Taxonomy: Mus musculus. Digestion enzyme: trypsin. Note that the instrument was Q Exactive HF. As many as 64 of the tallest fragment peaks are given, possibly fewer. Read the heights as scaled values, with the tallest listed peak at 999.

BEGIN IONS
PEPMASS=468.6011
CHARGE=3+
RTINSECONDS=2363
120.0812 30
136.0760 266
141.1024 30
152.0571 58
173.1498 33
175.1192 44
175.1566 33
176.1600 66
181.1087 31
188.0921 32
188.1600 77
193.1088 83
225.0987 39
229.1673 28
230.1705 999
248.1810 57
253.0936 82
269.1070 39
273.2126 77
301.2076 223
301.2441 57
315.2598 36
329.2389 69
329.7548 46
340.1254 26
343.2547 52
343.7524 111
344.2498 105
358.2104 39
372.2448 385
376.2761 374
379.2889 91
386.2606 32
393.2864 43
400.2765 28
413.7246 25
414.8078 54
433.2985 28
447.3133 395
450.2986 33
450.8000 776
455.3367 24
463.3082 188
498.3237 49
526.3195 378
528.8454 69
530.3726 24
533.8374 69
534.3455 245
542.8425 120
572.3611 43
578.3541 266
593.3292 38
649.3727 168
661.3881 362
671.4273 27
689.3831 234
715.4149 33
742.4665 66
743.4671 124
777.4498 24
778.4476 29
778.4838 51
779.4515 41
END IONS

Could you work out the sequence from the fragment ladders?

The 3+ precursor at m/z 468.6011 corresponds to a neutral mass of 1402.781 Da.

y series, reading in from the C-terminus, initial value water plus a proton (19.018):
y1 376.2761: +357.2583 = K(+229.16)
y2 447.3133: +71.0372 = A
y3 578.3541: +131.0408 = M
y4 715.4149: +137.0608 = H
MH+ minus the last y ion: 688.37 = a gap (residues unknown)

b ions: N-terminus first, starting mass one proton (1.007):
b1 301.2076: +300.2003 = A with the terminal +229.16
b2 372.2448: +71.0372 = A
b4 526.3195: +154.0747 = perhaps G + P (order unknown)
b5 689.3831: +163.0636 = Y

Sequence with mass gaps: (+229.16)-AA[gap 154.0747]YHMAK(+229.16).

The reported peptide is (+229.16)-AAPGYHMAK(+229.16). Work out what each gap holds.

PG weighs 154.074, for the gap of 154.0747.
Total: 1402.780 Da calculated, 1402.781 Da from the precursor.

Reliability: 99%
Labelled peaks:
136.0760	imm Y
230.1705	intact tag
273.2126	a1+
301.2076	b1+
344.2498	a2+
358.2104	y4++
372.2448	b2+
376.2761	y1+
413.7246	b6++
447.3133	y2+
498.3237	a4+
526.3195	b4+
578.3541	y3+
661.3881	a5+
689.3831	b5+
715.4149	y4+